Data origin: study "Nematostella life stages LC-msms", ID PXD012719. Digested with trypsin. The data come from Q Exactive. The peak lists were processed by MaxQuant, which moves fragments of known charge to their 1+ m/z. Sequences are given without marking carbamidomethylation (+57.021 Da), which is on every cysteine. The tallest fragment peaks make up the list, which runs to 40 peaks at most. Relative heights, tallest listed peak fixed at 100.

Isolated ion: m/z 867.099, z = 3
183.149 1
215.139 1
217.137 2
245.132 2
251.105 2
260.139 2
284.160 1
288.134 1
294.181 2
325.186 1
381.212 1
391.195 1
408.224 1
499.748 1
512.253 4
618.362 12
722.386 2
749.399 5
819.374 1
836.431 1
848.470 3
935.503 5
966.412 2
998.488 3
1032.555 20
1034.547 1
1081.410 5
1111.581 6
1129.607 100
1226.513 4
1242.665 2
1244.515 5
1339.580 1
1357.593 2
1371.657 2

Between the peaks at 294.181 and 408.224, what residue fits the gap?
Subtraction gives 114.043, which matches the residue mass of asparagine (N) (114.043).

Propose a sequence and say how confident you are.
IMFSDGSVEDYLLPPSVMPLNFK
Assignment confidence: near certain, 99%

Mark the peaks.
294.181 = y2; 408.224 = y3; 618.362 = y5; 749.399 = y6; 848.470 = y7; 935.503 = y8; 1032.555 = y9; 1129.607 = y10; 245.132 = b2; 1244.515 = b11; 1357.593 = b12; 391.195 = y3-NH3; 819.374 = b8-H2O; 1226.513 = b11-H2O; 1339.580 = b12-H2O; 217.137 = a2; 284.160 = int. PSV; 325.186 = int. PLN; 381.212 = int. PPSV; 512.253 = int. PPSVM

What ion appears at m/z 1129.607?
m/z 1129.607, ion y10, the last 10 residues (PPSVMPLNFK), charge 1+.

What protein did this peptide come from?
Trans-1,2-dihydrobenzene-1,2-diol dehydrogenase (NEMVEDRAFT_v1g172894, A7SPL2), residues 266 to 288.